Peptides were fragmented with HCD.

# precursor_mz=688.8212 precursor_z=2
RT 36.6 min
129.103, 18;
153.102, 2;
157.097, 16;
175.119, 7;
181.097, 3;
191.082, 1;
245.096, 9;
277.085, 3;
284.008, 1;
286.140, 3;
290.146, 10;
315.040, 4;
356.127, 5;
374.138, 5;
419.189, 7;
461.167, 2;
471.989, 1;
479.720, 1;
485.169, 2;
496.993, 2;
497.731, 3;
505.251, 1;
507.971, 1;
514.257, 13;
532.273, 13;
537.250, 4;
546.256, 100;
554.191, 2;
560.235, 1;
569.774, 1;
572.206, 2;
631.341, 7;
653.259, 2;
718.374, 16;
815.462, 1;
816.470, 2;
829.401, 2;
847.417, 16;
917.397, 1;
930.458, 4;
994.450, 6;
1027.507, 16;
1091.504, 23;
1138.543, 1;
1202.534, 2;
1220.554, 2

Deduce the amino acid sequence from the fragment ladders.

In neutral form, the 2+ precursor at m/z 688.8212 has a mass of 1375.628 Da.

Reading the y ions from the C-terminus, with water plus a proton (19.018) as the start:
y1 175.119: +156.101 = R
y2 290.146: +115.027 = D
y3 419.189: +129.043 = E
y4 532.273: +113.084 = L/I
y5 631.341: +99.068 = V
y6 718.374: +87.033 = S
y7 847.417: +129.043 = E
y8 994.450: +147.033 = M(+15.99)
y9 1091.504: +97.054 = P
y10 1220.554: +129.050 = E
MH+ minus the last y ion: 156.08 = a gap that fits R, or G + V (order open)

b ions read from the N-terminal end; the starting point is a proton (1.007):
b ion 157.097: +156.090 = a gap that fits R, or G + V (order open)
b ion 286.140: +129.043 = E
b ion 1202.534: +916.394 = a gap, left open
The gap from the last b ion to the whole peptide (MH+, less water) is 156.09, which corresponds to R

Together the steps give <156.090>EPM[+15.9949]ESVLEDR, with each open stretch written as its mass. Any L could be I.

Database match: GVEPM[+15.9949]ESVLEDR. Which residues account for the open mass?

- GV: calculated 156.090, observed 156.090
Peptide mass: 1375.629 Da (calculated).

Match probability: 99%
What each peak is: 175.119 (y1), 290.146 (y2), 419.189 (y3), 532.273 (y4), 631.341 (y5), 718.374 (y6), 847.417 (y7), 994.450 (y8), 497.731 (y8++), 1091.504 (y9), 546.256 (y9++), 1220.554 (y10), 157.097 (b2), 286.140 (b3), 1202.534 (b11), 514.257 (y4-H2O), 829.401 (y7-H2O), 930.458 (y8-CH4SO), 1027.507 (y9-CH4SO), 537.250 (y9-H2O++), 129.103 (a2), 245.096 (internal PM[+15.9949]), 277.085 (internal M[+15.9949]E), 356.127 (internal EPM[+15.9949]-H2O), 374.138 (internal EPM[+15.9949]), 461.167 (internal PM[+15.9949]ES), 560.235 (internal PM[+15.9949]ESV)